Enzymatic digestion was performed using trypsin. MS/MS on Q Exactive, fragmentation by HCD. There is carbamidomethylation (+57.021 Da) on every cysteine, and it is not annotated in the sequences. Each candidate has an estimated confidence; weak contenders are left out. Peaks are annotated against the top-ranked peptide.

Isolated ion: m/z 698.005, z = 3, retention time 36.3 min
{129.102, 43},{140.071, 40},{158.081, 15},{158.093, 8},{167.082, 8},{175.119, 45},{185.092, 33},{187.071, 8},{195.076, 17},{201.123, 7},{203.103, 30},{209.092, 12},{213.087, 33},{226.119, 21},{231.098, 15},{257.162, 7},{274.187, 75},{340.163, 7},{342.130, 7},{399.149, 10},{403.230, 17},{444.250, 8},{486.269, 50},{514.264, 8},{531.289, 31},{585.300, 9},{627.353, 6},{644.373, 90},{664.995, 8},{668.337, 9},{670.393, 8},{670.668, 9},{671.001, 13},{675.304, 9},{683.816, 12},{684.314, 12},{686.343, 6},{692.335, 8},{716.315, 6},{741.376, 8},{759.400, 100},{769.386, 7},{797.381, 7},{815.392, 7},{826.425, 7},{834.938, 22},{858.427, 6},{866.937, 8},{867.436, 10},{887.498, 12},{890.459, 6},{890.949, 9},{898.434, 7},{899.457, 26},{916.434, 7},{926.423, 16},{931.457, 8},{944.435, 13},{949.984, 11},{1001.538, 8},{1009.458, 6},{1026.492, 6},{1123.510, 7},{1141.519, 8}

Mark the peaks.
175.119 -> y1+ | 274.187 -> y2+ | 403.230 -> y3+ | 531.289 -> y4+ | 644.373 -> y5+ | 759.400 -> y6+ | 887.498 -> y7+ | 444.250 -> y7++ | 1001.538 -> y8+ | 866.937 -> y14++ | 931.457 -> y15++ | 231.098 -> b2+ | 686.343 -> b6+ | 815.392 -> b7+ | 944.435 -> b8+ | 158.093 -> y1-NH3+ | 257.162 -> y2-NH3+ | 514.264 -> y4-NH3+ | 834.938 -> y14-CH4SO++ | 858.427 -> y14-NH3++ | 899.457 -> y15-CH4SO++ | 213.087 -> b2-H2O+ | 342.130 -> b3-H2O+ | 399.149 -> b4-H2O+ | 668.337 -> b6-H2O+ | 797.381 -> b7-H2O+ | 926.423 -> b8-H2O+ | 1141.519 -> b10-CH4SO+ | 203.103 -> a2+ | 916.434 -> a8+ | 692.335 -> precursor-NH3+++ | 187.071 -> int EG | 867.436 -> y14++ isotope

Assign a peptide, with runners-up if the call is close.
ETEGLREEM[Oxidation]NKDLQEVR
Confidence: very high
Close rivals: none